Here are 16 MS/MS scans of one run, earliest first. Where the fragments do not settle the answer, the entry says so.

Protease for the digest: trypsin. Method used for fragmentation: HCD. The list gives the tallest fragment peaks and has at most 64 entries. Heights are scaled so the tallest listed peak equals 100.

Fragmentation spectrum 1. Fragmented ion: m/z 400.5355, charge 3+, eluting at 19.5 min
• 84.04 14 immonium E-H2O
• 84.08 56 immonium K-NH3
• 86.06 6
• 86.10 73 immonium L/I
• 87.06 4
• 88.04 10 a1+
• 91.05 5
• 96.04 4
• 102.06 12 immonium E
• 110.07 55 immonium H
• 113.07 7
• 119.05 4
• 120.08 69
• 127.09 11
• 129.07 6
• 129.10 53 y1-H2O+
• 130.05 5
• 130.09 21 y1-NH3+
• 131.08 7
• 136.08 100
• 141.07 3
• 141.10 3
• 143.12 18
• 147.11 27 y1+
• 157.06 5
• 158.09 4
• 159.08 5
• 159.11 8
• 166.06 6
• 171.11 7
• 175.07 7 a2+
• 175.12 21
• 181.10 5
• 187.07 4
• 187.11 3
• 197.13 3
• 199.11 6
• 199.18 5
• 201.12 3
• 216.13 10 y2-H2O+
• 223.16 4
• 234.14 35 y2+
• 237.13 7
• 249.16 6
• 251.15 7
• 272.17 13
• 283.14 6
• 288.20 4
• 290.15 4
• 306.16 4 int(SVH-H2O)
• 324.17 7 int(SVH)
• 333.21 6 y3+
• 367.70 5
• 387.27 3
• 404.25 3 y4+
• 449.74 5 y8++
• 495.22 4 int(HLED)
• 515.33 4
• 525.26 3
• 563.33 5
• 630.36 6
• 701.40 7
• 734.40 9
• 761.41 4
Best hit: N(deam)SVHLEDAVSK
Est. probability: 95%
Runners-up: none

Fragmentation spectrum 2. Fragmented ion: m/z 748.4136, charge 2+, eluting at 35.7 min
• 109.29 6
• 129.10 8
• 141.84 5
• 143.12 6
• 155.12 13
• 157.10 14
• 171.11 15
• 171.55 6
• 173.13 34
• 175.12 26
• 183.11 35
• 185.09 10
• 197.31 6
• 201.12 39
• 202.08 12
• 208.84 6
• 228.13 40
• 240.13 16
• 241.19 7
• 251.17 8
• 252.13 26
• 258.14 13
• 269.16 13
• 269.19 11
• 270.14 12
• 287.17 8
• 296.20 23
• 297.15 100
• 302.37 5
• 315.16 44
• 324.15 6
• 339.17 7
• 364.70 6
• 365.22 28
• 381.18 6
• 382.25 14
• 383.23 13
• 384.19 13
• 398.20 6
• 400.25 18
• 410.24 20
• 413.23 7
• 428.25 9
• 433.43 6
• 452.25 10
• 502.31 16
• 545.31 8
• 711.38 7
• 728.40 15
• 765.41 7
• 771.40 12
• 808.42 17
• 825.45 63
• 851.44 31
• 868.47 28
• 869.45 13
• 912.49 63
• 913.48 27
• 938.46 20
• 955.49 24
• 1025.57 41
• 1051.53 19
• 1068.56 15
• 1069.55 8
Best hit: none found

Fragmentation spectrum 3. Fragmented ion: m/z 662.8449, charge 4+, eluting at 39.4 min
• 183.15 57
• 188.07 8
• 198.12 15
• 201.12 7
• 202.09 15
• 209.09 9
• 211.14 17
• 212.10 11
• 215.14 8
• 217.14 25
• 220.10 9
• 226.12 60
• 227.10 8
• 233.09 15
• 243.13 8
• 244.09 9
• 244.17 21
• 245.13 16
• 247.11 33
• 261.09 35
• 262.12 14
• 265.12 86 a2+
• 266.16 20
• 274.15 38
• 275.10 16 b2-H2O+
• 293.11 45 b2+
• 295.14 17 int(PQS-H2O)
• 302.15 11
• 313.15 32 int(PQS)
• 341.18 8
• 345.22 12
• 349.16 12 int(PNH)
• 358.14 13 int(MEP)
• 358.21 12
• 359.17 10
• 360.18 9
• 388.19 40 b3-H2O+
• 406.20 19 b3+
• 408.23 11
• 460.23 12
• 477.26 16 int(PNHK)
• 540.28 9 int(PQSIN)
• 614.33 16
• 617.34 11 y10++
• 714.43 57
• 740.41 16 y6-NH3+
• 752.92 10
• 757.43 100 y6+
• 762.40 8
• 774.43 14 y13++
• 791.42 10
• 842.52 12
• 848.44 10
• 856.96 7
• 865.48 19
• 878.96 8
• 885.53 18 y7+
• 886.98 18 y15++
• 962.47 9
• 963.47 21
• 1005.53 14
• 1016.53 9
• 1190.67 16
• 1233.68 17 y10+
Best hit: EYLMEPLPQSINPNHKPSNK(carb)LR
Est. probability: 30%
Runners-up: EYLMEPLPQSINPNHK(carb)PSNKLR, probability 5%
Localization is not certain.

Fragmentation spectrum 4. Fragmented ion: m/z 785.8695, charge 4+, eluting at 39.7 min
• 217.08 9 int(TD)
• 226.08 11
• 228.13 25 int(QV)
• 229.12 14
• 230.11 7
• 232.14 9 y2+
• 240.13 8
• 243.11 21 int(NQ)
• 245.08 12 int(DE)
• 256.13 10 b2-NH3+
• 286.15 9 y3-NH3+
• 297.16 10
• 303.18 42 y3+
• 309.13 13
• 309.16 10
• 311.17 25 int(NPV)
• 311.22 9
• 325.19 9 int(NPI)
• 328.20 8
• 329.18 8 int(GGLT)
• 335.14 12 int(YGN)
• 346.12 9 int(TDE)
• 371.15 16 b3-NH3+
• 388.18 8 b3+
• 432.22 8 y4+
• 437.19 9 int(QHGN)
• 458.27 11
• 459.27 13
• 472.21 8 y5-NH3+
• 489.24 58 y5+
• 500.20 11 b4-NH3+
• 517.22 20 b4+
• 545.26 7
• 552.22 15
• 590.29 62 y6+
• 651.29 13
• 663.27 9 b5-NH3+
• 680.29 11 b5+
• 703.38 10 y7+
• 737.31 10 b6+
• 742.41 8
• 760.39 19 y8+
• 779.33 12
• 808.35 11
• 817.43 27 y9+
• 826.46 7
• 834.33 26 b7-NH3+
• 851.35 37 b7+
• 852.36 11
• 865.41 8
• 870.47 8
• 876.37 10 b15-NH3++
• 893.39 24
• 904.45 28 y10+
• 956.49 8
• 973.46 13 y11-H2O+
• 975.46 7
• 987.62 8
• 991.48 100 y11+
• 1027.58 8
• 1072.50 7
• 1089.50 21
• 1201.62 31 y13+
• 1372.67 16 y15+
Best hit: (carb)-KTDEYGNPVNQVDQHGNPISSGGLTGEAGR
Est. probability: 80%
Runners-up: K(carb)TDEYGNPVNQVDQHGNPISSGGLTGEAGR, probability 10%
Localization is not certain.

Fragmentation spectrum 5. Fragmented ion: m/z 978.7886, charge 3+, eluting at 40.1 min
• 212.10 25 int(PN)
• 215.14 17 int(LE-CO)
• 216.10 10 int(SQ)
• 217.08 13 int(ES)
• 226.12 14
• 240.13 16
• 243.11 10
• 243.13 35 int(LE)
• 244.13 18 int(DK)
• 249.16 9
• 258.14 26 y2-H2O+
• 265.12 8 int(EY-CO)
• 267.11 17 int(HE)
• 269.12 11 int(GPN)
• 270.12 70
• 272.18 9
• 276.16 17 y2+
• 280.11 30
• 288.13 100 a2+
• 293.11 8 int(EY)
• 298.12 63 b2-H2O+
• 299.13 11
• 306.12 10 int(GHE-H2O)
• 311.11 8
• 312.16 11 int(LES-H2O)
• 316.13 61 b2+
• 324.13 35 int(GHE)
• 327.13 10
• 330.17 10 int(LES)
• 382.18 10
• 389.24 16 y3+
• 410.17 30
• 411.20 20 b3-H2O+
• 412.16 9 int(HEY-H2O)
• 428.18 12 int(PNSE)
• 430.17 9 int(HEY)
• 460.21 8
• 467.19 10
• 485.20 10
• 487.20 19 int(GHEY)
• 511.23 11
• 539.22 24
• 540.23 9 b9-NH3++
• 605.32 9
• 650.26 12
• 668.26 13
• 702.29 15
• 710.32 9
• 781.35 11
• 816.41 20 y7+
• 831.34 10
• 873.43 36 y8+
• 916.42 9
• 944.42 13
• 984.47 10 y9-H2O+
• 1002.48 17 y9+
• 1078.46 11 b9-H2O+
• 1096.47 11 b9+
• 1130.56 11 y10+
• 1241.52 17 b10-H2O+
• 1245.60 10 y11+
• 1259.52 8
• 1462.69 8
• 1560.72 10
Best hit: EWLESQGHEYIVTDDKEGPNSELEK via the M+2 peak
Est. probability: 99%
Runners-up: none

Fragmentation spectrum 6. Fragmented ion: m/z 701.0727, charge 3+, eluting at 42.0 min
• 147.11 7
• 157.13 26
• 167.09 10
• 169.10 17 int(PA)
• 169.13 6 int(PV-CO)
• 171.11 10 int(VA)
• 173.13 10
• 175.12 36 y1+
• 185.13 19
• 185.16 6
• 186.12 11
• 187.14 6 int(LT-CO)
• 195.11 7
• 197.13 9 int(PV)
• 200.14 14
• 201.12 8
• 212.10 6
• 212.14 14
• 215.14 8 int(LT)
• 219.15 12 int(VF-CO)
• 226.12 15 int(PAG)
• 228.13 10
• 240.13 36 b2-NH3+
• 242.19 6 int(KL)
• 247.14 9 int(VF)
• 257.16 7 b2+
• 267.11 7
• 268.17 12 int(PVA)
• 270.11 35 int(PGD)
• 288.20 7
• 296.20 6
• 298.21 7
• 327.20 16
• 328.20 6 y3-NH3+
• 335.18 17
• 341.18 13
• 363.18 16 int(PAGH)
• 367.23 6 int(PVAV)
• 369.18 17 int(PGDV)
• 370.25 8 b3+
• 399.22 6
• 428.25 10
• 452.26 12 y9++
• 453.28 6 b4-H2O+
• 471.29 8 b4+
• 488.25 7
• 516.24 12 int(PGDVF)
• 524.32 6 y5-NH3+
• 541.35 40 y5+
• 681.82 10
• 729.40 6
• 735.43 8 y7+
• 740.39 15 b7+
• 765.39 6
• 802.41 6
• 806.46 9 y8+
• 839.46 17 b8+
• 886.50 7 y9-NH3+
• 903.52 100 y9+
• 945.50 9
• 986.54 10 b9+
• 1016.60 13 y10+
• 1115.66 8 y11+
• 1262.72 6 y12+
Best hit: (cam)-AKLTPGDVFVIPAGHPVAVR
Est. probability: 20%
Runners-up: AK(cam)LTPGDVFVIPAGHPVAVR, probability 15%
Localization is not certain.

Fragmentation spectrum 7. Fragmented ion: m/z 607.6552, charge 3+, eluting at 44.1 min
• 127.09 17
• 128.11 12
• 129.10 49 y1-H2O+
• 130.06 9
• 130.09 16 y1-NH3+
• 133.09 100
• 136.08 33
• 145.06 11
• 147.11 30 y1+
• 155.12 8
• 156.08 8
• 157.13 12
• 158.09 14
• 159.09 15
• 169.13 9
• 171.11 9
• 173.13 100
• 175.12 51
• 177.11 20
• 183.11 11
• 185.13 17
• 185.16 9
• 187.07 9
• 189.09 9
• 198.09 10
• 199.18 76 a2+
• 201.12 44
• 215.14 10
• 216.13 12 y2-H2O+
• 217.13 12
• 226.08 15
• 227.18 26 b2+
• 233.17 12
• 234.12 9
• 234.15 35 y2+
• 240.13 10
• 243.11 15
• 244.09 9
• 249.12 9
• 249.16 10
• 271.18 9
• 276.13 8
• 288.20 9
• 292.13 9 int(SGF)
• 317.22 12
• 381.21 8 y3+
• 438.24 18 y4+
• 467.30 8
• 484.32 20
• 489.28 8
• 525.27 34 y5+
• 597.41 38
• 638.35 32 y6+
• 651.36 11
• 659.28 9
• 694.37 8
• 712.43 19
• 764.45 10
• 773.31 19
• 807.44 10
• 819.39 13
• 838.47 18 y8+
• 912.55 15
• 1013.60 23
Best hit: LLSGNQNQQSILSGFSK
Est. probability: 99%
Runners-up: none

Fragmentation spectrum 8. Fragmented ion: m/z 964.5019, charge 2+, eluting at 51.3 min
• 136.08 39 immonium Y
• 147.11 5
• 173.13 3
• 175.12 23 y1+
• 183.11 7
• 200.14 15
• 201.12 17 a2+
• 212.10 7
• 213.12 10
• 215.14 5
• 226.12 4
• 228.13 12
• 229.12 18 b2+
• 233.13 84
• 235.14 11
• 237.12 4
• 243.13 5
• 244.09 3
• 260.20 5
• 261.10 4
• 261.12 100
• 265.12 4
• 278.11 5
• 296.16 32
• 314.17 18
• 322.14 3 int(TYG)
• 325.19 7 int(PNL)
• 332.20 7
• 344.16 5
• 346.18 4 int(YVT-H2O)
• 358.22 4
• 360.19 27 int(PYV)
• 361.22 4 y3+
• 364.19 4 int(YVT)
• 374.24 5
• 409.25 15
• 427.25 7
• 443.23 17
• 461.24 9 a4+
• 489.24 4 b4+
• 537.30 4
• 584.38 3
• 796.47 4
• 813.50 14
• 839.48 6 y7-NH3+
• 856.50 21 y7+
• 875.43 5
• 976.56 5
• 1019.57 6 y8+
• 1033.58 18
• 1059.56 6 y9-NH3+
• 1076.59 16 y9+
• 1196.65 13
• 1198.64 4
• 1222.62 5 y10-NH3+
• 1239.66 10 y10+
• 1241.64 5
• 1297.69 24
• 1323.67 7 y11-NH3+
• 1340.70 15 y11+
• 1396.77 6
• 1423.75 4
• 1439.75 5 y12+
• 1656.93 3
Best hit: VEPYVTYGYPNLK(carb)SVR
Est. probability: 75%
Runners-up: none

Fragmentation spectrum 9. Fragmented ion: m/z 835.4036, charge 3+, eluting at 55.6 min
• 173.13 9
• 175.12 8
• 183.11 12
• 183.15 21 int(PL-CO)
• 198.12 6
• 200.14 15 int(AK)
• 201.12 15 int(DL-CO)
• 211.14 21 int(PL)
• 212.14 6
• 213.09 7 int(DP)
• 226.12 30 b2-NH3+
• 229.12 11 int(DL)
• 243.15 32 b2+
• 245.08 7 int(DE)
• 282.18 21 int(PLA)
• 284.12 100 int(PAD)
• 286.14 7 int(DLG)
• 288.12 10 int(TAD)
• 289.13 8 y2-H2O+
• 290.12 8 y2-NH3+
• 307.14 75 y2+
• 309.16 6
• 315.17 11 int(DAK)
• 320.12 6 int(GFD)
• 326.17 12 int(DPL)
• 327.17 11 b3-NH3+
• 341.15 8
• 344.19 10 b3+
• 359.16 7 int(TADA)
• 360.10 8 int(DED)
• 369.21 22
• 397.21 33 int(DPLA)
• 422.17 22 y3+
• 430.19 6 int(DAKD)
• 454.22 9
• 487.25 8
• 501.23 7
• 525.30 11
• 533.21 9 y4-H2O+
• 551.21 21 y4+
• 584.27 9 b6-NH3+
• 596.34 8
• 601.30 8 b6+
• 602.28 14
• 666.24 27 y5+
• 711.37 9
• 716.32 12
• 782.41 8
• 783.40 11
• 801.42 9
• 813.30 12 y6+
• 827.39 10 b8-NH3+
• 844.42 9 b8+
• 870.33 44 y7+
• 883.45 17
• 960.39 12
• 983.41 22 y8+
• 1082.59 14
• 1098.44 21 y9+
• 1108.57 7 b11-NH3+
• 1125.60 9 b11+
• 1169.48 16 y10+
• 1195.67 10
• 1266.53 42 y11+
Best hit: AK(carb)TADAKDPLAIPADLGFDEDC(cam)K
Est. probability: 75%
Runners-up: (carb)-AKTADAKDPLAIPADLGFDEDC(cam)K, probability 15%
Localization is not certain.

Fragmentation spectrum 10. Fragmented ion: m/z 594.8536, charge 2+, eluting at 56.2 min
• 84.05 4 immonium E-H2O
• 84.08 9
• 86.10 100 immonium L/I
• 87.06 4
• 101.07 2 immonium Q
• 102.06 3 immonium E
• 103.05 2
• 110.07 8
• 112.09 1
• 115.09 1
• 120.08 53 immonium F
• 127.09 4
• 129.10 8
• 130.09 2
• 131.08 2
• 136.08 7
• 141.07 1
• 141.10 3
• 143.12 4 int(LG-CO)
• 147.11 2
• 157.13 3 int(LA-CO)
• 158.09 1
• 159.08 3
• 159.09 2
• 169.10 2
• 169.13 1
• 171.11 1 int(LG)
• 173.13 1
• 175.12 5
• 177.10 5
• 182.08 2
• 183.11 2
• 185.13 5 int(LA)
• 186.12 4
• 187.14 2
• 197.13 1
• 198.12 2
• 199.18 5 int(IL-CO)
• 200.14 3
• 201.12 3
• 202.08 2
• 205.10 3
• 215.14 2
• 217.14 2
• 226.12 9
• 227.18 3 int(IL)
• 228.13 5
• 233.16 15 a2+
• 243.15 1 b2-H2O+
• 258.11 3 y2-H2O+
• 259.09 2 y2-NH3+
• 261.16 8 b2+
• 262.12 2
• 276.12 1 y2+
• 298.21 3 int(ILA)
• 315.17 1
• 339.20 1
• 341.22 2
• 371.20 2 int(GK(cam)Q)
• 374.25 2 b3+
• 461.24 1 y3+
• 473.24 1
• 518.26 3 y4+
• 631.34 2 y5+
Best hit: FILALLGK(cam)QE
Est. probability: 65%
Runners-up: none

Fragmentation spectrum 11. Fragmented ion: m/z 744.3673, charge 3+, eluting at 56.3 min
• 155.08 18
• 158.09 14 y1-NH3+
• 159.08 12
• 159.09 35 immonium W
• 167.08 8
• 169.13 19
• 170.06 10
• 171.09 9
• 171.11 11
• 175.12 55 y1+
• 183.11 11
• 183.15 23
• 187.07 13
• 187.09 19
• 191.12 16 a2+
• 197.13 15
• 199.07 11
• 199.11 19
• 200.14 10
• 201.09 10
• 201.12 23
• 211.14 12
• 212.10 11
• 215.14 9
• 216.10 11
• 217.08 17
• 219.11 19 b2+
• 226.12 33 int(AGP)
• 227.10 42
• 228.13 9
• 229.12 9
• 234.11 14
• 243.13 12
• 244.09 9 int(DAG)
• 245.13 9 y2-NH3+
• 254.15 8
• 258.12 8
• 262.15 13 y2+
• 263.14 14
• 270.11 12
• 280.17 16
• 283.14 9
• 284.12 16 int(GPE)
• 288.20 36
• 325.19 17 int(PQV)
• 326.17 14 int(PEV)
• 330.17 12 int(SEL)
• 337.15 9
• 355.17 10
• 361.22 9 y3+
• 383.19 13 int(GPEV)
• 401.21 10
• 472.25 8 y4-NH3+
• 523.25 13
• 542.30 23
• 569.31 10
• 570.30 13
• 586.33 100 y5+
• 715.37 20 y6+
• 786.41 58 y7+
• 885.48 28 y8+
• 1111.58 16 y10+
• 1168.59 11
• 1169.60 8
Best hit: FASELAWADAGPEVAEPQVSR via the M+1 peak
Est. probability: 99%
Runners-up: none

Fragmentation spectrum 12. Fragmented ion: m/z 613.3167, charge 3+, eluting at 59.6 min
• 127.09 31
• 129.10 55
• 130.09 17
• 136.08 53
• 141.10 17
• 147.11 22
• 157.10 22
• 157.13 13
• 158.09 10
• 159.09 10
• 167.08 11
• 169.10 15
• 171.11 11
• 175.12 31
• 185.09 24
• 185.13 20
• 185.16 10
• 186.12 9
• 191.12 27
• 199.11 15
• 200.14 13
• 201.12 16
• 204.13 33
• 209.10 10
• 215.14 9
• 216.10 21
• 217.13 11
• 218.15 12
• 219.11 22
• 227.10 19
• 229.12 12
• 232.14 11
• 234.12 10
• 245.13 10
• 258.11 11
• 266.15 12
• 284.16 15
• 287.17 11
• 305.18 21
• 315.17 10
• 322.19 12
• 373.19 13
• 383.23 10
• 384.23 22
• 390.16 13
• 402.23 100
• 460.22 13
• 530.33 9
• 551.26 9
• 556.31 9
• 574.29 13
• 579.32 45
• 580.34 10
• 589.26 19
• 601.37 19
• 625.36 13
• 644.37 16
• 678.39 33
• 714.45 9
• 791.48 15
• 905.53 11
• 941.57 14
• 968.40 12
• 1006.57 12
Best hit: unknown

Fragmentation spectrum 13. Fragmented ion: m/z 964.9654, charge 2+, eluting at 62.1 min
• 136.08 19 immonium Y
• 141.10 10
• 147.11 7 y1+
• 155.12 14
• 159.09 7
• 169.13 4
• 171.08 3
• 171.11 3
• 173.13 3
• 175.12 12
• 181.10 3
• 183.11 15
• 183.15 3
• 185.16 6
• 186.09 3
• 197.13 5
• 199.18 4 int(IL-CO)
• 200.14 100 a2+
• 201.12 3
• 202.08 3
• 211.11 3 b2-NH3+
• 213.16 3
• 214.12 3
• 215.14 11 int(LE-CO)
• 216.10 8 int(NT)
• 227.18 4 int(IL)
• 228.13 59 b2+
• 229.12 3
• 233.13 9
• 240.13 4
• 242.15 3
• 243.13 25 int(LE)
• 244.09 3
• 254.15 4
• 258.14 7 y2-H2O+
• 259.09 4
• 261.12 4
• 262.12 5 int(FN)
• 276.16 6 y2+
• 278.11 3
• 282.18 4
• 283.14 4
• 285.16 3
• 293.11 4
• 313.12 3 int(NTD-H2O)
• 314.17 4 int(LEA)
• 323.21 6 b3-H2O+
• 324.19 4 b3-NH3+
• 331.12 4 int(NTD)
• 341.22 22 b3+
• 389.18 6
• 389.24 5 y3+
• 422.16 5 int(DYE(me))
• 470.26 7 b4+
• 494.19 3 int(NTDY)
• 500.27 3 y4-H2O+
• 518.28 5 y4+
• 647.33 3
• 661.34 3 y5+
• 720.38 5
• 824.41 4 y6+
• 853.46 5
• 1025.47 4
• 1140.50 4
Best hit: NILEASFNTDYE(me)EIEK
Est. probability: 80%
Runners-up: none

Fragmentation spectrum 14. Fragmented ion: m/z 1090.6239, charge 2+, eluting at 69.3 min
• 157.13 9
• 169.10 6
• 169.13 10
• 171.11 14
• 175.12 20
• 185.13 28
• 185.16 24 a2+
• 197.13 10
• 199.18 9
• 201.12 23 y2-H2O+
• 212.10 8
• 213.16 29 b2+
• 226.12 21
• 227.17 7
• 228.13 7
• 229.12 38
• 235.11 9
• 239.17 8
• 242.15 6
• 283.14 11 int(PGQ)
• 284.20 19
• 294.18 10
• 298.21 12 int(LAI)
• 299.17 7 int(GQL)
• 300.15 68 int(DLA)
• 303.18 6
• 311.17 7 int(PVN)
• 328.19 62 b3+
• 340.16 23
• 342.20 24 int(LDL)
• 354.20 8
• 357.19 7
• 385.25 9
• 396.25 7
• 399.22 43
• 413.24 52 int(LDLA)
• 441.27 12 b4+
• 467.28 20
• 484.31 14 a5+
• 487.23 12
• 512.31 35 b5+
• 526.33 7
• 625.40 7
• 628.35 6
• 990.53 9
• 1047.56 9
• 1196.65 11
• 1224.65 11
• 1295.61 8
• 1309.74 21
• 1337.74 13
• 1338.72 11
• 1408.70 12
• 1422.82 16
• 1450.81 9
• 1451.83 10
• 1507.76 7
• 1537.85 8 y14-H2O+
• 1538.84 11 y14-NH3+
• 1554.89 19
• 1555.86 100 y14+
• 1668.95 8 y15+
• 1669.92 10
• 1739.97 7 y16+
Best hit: VLDLAIPVNRPGQLQSFLLS
Est. probability: 30%
Runners-up: VLDLAIPVNRPGQIQSFLLS, probability 30%; VLDLALPVNRPGQLQSFLLS, probability 30%
Mass alone cannot separate the I and L versions.

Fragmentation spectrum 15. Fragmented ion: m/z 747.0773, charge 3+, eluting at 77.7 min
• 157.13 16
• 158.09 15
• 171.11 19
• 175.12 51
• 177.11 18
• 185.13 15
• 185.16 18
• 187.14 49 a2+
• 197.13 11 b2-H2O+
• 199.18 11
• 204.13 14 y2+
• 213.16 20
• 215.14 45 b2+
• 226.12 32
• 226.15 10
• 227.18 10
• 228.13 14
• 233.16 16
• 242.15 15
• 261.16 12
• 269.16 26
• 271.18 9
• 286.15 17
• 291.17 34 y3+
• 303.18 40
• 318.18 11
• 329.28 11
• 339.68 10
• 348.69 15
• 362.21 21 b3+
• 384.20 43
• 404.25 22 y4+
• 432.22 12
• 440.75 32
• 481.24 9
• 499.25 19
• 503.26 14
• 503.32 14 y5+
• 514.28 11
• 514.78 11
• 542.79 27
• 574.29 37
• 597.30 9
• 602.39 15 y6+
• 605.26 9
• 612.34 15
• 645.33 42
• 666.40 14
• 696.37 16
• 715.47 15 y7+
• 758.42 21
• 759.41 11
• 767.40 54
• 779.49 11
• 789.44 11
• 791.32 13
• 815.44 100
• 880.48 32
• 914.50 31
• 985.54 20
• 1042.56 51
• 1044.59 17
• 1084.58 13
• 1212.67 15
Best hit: TLFLPQC(cam)TDADFILVVLSGK via the M+2 peak
Est. probability: 90%
Runners-up: none

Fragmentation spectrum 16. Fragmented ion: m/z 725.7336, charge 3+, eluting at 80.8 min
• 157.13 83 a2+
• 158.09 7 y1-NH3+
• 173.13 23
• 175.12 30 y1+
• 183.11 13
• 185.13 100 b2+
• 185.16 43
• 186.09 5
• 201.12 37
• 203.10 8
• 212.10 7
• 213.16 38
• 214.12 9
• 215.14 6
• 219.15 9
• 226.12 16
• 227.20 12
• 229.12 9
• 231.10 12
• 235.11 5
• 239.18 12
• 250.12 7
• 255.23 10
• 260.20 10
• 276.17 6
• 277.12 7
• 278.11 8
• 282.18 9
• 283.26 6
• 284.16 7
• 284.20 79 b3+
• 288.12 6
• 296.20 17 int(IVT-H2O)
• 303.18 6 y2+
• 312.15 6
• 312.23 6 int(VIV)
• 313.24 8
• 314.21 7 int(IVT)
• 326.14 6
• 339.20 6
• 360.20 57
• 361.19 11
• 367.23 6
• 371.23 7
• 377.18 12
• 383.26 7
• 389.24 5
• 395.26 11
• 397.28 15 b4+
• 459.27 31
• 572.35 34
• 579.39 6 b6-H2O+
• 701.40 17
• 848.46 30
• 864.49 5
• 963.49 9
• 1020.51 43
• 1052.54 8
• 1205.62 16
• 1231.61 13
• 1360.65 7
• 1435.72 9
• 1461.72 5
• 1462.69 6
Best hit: AIVIVTVNEGKGDFELVSQR via the M+1 peak
Est. probability: 55%
Runners-up: none